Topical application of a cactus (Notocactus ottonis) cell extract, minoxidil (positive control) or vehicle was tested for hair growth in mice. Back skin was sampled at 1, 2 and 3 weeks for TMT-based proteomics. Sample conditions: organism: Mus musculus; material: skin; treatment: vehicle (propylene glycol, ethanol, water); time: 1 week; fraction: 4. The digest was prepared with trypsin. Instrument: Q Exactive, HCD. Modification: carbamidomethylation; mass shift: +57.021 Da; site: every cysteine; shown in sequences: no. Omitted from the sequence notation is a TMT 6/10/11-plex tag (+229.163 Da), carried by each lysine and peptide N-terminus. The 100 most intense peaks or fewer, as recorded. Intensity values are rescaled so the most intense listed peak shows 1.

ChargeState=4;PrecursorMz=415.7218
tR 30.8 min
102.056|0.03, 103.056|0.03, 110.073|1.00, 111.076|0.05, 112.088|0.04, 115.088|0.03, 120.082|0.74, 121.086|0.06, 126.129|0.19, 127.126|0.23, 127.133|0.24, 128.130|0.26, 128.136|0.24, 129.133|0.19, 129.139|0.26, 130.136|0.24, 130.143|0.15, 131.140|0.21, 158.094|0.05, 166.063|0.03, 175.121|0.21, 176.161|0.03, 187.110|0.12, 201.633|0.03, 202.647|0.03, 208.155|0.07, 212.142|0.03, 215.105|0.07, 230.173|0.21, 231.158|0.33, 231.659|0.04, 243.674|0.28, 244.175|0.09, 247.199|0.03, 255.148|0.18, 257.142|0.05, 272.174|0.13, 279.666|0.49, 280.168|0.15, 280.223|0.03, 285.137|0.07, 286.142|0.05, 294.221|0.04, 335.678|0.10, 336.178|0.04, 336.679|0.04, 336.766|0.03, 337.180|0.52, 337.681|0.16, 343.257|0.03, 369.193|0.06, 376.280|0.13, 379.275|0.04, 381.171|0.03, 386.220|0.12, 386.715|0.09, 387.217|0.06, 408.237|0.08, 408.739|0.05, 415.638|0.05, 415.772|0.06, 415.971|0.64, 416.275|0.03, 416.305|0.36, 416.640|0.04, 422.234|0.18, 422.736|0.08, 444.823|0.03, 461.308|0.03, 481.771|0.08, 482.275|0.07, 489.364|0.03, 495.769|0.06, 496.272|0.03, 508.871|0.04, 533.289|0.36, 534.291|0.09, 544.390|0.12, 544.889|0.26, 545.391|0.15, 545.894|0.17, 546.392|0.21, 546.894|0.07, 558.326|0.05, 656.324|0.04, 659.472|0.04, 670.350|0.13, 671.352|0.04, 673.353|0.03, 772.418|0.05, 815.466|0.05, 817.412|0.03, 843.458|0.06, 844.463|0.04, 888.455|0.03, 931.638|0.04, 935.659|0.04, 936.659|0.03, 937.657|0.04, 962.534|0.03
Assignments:
| m/z | ion |
|---|---|
| 110.073 | imm(H) |
| 111.076 | imm(H) 13C |
| 112.088 | imm(R-NH3) |
| 120.082 | imm(F) |
| 121.086 | imm(F) 13C |
| 126.129 | reporter |
| 127.126 | reporter |
| 127.133 | reporter |
| 128.130 | reporter |
| 128.136 | reporter |
| 129.133 | reporter |
| 129.139 | reporter |
| 130.136 | reporter |
| 130.143 | reporter |
| 131.140 | reporter |
| 158.094 | y1-NH3 |
| 175.121 | y1 |
| 187.110 | internal DV-CO |
| 215.105 | internal DV |
| 230.173 | intact tag |
| 255.148 | y2-NH3 |
| 257.142 | internal FH-CO |
| 272.174 | y2 |
| 279.666 | b3++ |
| 280.168 | b3++ 13C |
| 285.137 | internal FH |
| 286.142 | internal DVA |
| 335.678 | y5++ |
| 336.178 | y5++ 13C |
| 337.180 | b4++ |
| 337.681 | b4++ 13C |
| 369.193 | y3-NH3 |
| 386.220 | y3 |
| 386.715 | b5++ |
| 387.217 | b5++ 13C |
| 422.234 | b6++ |
| 422.736 | b6++ 13C |
| 495.769 | b7++ |
| 496.272 | b7++ 13C |
| 533.289 | y4 |
| 534.291 | y4 13C |
| 558.326 | b3 |
| 656.324 | b4-NH3 |
| 670.350 | y5 |
| 671.352 | y5 13C |
| 673.353 | b4 |
| 772.418 | b5 |
| 815.466 | a6 |
| 817.412 | y6 |
| 843.458 | b6 |
| 844.463 | b6 13C |
| 888.455 | y7 |
Suggested sequence: RGN[Deamidated]DVAFHFNPR (confidence 0.98)
Elemental formula: C71[13C]4H111N22[15N]O20
Matched intensity: 66%
Source protein: Galectin-3 (Lgals3, P16110)
Location: 165-176